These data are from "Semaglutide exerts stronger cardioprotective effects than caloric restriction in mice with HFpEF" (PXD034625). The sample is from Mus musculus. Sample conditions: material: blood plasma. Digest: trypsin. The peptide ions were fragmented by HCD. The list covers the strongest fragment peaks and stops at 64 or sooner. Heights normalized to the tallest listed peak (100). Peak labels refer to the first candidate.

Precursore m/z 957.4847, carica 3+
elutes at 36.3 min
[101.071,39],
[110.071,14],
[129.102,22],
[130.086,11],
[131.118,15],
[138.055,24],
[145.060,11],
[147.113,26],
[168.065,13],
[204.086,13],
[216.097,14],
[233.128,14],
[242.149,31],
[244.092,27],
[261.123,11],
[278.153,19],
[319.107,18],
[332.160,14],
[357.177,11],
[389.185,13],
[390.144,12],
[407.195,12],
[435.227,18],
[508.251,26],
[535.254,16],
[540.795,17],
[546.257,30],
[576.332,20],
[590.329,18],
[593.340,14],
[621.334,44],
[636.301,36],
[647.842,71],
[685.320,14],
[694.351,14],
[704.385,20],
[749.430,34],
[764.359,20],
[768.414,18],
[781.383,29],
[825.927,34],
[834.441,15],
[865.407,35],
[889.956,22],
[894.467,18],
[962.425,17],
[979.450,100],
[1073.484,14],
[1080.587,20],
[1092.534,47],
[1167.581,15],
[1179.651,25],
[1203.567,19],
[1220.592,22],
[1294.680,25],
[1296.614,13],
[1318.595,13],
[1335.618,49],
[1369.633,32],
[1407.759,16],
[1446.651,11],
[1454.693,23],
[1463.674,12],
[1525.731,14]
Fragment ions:
* 147.11 = y1 +K
* 278.15 = y2 +M
* 407.20 = y3 +E
* 535.25 = y4 +Q
* 636.30 = y5 +T
* 764.36 = y6 +Q
* 865.41 = y7 +T
* 979.45 = y8 +N
* 1092.53 = y9 +I
* 1220.59 = y10 +Q
* 1335.62 = y11 +D
* 1463.67 = y12 +Q
* 242.15 = b2 +LQ
* 508.25 = b4 +EH
* 621.33 = b5 +L
* 749.43 = b6 +K
* 1080.59 = b9 +PYA
* 540.80 = b9^2
* 1179.65 = b10 +V
* 590.33 = b10^2
* 1294.68 = b11 +D
* 647.84 = b11^2
* 1407.76 = b12 +L
* 704.39 = b12^2
* 768.41 = b13^2 +Q
* 825.93 = b14^2 +D
* 889.96 = b15^2 +Q
* 129.10 = y1-18
* 130.09 = y1-17
* 261.12 = y2-17
* 389.19 = y3-18
* 962.43 = y8-17
* 1203.57 = y10-17
* 1318.60 = y11-17
* 1446.65 = y12-17
* 593.34 = a5
* 216.10 = int. NT
* 244.09 = int. QD
* 332.16 = int. PYA
* 357.18 = int. DLQ
* 546.26 = int. PYAVD
* 101.07 = imm Q
* 110.07 = imm H
Rank 1: LQEHLKPYAVDLQDQINTQTQEMK, probability 99%
Mods: none
Chemical formula: C124H200N34O42S
Monoisotopic mass: 2869.4280 Da
Precursor error: +1.5 ppm
Cleavages seen: 19 of 23
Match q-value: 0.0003
Protein: Apolipoprotein A-IV (Apoa4, P06728)
Protein positions: 131-154
Order not shown by the fragments: L1-Q2, E3-H4, P7-A9